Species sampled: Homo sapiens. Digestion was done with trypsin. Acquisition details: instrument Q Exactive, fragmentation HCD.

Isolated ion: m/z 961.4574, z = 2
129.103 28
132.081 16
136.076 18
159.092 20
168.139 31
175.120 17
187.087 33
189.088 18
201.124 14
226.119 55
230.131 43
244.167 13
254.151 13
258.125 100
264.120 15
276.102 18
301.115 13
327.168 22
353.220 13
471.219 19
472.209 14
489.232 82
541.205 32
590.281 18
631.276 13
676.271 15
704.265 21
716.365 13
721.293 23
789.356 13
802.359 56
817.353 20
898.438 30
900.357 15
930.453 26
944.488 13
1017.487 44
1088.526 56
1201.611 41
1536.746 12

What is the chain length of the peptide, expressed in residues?
18 amino acid residues.

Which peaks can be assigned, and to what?
136.076 [imm(Y)]; 159.092 [imm(W)]; 189.088 [internal TS]; 226.119 [internal PQ]; 230.131 [a(2)]; 258.125 [b(2)]; 264.120 [y(3)]; 301.115 [internal EGN]; 327.168 [internal TPQ]; 471.219 [y(5)-H2O]; 472.209 [y(5)-NH3]; 489.232 [y(5)]; 541.205 [b(5)-NH3]; 590.281 [y(6)]; 704.265 [b(6)-NH3]; 721.293 [b(6)]; 802.359 [y(8)]; 817.353 [b(7)-NH3]; 930.453 [y(9)]; 1017.487 [y(10)]; 1088.526 [y(11)]; 1201.611 [y(12)]

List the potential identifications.
1. AWEGNYLASKPDTPQTSG 99%

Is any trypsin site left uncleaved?
None were missed.